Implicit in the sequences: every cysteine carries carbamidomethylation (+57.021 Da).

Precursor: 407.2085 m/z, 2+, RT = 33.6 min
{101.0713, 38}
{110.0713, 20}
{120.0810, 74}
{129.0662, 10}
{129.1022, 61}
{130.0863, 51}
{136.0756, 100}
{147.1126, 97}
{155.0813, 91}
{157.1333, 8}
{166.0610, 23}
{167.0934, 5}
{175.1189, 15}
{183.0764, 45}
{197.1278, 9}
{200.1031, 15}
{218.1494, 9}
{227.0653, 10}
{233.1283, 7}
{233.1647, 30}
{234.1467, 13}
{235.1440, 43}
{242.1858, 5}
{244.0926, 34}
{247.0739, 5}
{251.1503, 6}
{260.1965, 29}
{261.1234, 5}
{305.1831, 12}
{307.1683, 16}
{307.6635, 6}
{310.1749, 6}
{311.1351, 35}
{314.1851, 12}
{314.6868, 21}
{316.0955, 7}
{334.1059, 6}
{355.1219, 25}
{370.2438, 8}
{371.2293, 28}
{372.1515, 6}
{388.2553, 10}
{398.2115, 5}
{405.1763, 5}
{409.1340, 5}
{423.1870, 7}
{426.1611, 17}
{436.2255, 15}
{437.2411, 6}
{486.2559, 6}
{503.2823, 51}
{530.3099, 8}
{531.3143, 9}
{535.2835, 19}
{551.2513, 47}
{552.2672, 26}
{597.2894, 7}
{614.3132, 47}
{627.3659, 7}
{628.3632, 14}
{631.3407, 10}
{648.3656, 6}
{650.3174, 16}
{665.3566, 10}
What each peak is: 147.11: y1, 260.20: y2, 388.26: y3, 503.28: y4, 631.34: y5, 183.08: b2, 311.14: b3, 426.16: b4, 129.10: y1-18, 130.09: y1-17, 242.19: y2-18, 370.24: y3-18, 371.23: y3-17, 486.26: y4-17, 614.31: y5-17, 307.17: y5-18^2, 307.66: y5-17^2, 409.13: b4-17, 155.08: a2, 372.15: internal QDQ, 101.07: Q immonium
Peptide call: (-17.03)-QAQDQIK
Reliability: 99%
Theoretical neutral mass: 812.4028 Da | Error: -0.5 ppm | Intensity explained: 47% | Bond coverage: 5 of 6 | Protein match: Ezrin (Ezr, P26040) | Residues: 406-412 | Organism: Mus musculus | Precursor neutral mass: 812.402 Da | Order not fixed by the main ion series: Q1-A2
Probable co-eluting peptide: YVDMSAK, charge 2, m/z 407.19; its peaks: 218.15: y2, 305.18: y3, 436.23: y4, 551.25: y5, 650.32: y6

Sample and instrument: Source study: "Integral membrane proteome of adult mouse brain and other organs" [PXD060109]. Derived from Mus musculus. The digestion used trypsin.